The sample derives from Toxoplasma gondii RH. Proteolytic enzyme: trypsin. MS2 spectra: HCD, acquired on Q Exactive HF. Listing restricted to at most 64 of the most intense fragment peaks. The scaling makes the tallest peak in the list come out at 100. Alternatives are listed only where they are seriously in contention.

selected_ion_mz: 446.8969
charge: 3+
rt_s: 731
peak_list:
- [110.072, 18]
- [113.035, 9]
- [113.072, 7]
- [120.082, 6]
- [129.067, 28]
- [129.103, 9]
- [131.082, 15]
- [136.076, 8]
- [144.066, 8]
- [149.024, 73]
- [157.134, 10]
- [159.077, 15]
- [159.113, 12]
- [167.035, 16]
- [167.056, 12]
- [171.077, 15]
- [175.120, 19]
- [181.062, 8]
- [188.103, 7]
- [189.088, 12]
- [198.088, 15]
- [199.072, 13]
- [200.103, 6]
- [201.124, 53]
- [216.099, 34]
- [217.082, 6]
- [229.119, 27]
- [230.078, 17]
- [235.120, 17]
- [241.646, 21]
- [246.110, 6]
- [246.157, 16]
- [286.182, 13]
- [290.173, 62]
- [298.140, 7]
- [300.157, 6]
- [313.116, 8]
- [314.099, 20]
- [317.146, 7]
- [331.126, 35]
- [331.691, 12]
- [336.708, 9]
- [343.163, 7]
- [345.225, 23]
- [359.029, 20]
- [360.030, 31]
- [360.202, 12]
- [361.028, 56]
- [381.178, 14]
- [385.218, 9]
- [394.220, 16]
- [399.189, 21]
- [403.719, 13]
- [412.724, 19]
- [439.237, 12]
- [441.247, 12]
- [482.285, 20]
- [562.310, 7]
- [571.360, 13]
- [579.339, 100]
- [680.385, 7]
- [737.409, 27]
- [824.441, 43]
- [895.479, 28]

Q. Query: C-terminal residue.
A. R = arginine.

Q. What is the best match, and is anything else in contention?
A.
#1 TNDLASGTPHVAR (0.99)

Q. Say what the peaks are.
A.
110.072	immonium H
131.082	int. AS-CO
159.077	int. AS
175.120	y(1)
188.103	a(2)
198.088	b(2)-H2O
199.072	b(2)-NH3
201.124	int. DL-CO
216.099	b(2)
229.119	int. DL
230.078	int. ND
235.120	int. PH
241.646	y(4)(2+)
246.110	int. SGT
246.157	y(2)
290.173	y(5)(2+)
300.157	int. DLA
313.116	b(3)-H2O
314.099	b(3)-NH3
317.146	int. ASGT
331.126	b(3)
331.691	y(6)-H2O(2+)
343.163	int. NDL
345.225	y(3)
360.202	y(7)-H2O(2+)
403.719	y(8)-H2O(2+)
412.724	y(8)(2+)
439.237	y(9)-H2O(2+)
482.285	y(4)
562.310	y(5)-NH3
579.339	y(5)
680.385	y(6)
737.409	y(7)
824.441	y(8)
895.479	y(9)